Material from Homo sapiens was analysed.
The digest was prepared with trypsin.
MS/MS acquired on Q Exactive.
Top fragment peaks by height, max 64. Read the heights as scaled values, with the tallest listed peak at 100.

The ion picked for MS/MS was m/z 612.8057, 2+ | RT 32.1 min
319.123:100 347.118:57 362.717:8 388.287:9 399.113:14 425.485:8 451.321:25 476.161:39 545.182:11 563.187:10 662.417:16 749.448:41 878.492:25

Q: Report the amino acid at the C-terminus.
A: K = lysine.

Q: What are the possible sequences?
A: C[+57.0215]WESNPK[+304.2071]
Est. probability: 0.95
Other possibilities: none close

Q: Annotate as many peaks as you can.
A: 319.12 [a2], 347.12 [b2], 451.32 [y1], 476.16 [b3], 545.18 [b4-H2O], 563.19 [b4], 662.42 [y3], 749.45 [y4], 878.49 [y5]

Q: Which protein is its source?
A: Beta-hexosaminidase subunit beta (HEXB, P07686), residues 360 to 366.